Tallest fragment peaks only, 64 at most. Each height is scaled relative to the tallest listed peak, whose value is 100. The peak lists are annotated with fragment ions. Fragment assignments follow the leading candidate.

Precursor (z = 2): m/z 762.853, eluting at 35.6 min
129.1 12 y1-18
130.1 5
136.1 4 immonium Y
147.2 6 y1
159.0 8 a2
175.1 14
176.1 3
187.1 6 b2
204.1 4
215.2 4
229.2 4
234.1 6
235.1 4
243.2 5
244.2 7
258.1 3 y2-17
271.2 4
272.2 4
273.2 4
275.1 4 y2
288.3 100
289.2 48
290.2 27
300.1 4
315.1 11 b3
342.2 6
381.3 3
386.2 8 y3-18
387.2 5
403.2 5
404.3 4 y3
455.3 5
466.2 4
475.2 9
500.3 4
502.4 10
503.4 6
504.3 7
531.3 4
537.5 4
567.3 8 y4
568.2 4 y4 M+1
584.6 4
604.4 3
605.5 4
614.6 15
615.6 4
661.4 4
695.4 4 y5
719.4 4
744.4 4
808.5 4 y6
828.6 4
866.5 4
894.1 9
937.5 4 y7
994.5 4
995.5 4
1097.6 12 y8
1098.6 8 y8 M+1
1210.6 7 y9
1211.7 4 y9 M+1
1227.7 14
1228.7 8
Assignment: DAQIC(+57.02)ELQYEQK
Confidence: firm
Competing matches: none in contention
Elemental formula: C64H101N17O24S; Calculated monoisotopic mass: 1523.6926 Da; Intensity explained: 23%; Backbone bonds with an ion: 10 of 11; From protein: Mesencephalic astrocyte-derived neurotrophic factor homolog (A0A913X2Y7); Protein positions: 111-122; Organism: Exaiptasia diaphana; Observed mass: 1523.691 Da

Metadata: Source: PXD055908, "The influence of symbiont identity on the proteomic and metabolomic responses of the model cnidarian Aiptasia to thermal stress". The sample originates from Exaiptasia diaphana. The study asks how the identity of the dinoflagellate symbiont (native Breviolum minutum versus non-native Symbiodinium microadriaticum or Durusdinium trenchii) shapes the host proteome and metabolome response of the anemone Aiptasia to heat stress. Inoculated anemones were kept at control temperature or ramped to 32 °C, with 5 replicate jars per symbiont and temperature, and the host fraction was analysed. The sample: material: host tissue fraction (symbionts removed). Digested with trypsin. Run on Orbitrap Fusion Lumos, fragmented with HCD. MS2 resolution: low (0.5 m/z tolerance).